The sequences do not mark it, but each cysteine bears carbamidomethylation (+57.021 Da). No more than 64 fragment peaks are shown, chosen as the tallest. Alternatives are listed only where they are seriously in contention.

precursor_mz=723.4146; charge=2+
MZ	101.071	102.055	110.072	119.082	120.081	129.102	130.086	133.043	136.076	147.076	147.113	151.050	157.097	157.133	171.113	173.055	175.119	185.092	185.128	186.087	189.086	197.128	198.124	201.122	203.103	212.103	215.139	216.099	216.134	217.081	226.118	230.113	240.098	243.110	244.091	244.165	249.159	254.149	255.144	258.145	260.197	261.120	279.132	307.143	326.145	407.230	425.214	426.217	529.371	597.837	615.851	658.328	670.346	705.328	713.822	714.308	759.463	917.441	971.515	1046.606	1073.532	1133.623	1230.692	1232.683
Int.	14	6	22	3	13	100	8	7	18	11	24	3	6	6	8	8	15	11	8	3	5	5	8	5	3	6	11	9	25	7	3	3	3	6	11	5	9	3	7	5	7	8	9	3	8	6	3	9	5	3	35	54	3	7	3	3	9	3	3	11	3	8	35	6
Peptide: SKPSSTVTEGVIIK [0.99]
Modified residues: none; Precursor error: +0.6 ppm; Intensity explained: 41%; Backbone bonds with an ion: 7 of 13; Protein: 26S protease regulatory subunit 6A (GL50803_004365, A8BN33); Protein positions: 151-164; Observed mass: 1444.815 Da; Residues the ladder does not order: S1-K2, P3-S4, S5-V7, T8-E9, G10-V11
Annotation: {"102.06": "imm(E)", "129.10": "y1-H2O", "130.09": "y1-NH3", "147.11": "y1", "198.12": "b2-H2O", "216.13": "b2", "260.20": "y2", "529.37": "y5", "615.85": "y12(2+)", "670.35": "b7-NH3", "759.46": "y7", "1046.61": "y10", "1073.53": "b11", "1230.69": "y12"}

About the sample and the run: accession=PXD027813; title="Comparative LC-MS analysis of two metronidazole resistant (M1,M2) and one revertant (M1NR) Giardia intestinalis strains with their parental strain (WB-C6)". This sample is of Giardia lamblia ATCC 50803 origin. Experimental condition: material: trophozoite cells; medium: TYI-S-33; strain: WB-C6; genotype: parental, metronidazole sensitive. The peptides come from proteins digested with trypsin. Fragment spectra were generated by HCD and measured on Q Exactive Plus.